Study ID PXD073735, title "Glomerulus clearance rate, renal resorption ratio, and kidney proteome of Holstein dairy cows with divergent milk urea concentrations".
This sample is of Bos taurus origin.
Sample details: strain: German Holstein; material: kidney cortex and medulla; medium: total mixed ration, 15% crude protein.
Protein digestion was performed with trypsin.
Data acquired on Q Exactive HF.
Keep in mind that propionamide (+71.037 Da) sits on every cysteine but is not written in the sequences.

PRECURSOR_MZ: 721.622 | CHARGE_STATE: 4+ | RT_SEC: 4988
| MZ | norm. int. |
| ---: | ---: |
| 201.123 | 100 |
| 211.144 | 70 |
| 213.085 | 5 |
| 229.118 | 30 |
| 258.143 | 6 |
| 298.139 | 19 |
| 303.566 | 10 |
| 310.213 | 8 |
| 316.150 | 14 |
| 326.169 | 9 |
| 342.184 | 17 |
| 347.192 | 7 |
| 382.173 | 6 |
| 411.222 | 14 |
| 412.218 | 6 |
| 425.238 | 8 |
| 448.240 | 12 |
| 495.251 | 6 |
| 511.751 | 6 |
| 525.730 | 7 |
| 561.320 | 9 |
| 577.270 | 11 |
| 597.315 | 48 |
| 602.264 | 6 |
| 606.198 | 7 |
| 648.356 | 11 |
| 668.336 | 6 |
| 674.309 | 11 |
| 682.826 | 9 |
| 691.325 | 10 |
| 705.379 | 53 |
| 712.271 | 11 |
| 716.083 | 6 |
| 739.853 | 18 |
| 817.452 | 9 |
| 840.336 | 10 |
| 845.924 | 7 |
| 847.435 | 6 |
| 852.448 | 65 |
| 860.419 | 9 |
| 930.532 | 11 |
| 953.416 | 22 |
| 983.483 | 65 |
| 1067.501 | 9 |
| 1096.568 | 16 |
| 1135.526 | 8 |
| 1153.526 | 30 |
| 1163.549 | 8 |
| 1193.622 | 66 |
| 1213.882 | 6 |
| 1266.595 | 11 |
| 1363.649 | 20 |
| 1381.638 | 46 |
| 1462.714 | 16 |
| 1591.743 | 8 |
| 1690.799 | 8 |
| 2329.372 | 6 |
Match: DISILQCHGDLDPLVPLMFGSLTAEK
Confidence: 99%
PTMs: only the fixed ones
Matched intensity: 76%
Cleavages seen: 14 of 25
Precursor neutral mass: 2882.459 Da
What each peak is: 201.123 a2 | 211.144 internal PL | 213.085 internal DP | 229.118 b2 | 258.143 y2-H2O | 298.139 b3-H2O | 310.213 internal PLV | 316.150 b3 | 326.169 internal LDP | 342.184 internal PLM | 347.192 y3 | 411.222 b4-H2O | 425.238 internal DPLV | 448.240 y4 | 561.320 y5 | 577.270 b10 2+ | 597.315 y11 2+ | 648.356 y6 | 691.325 b12 2+ | 705.379 y7 | 739.853 b13 2+ | 845.924 b15 2+ | 852.448 y8 | 983.483 y9 | 1096.568 y10 | 1135.526 b10-H2O | 1153.526 b10 | 1193.622 y11 | 1381.638 b12